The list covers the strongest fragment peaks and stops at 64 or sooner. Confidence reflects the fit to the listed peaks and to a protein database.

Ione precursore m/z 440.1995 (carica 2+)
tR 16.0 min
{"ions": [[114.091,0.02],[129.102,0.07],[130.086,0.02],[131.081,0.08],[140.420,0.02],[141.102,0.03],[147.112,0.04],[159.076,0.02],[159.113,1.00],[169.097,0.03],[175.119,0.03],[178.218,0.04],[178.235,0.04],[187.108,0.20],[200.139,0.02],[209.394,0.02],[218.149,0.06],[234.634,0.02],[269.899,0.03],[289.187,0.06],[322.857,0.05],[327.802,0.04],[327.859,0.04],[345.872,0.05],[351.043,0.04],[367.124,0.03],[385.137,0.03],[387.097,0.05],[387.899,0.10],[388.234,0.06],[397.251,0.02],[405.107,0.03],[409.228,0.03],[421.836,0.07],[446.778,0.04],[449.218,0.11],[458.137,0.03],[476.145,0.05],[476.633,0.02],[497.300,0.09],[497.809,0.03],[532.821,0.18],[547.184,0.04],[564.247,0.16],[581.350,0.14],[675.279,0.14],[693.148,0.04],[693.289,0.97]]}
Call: SVEDC[+57.0215]AAK - very strong
Elemental formula: C34H58N10O15S; Calculated mass: 878.3804 Da; Mass error: +4.6 ppm; Cleavages seen: 6 of 7; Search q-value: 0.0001; Measured neutral mass: 878.384 Da; Residues the ladder does not order: S1-V2
Peak labels: 129.10 [y1-18], 130.09 [y1-17], 147.11 [y1], 159.11 [a2], 169.10 [b2-18], 187.11 [b2], 200.14 [y2-18], 218.15 [y2], 289.19 [y3], 387.10 [EDC[+57.0215]-18 internal], 405.11 [EDC[+57.0215] internal], 449.22 [y4], 476.15 [EDC[+57.0215]A internal], 564.25 [y5], 675.28 [y6-18], 693.29 [y6]

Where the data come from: The sample was digested using trypsin. Instrument and fragmentation method: Orbitrap Fusion Lumos, HCD.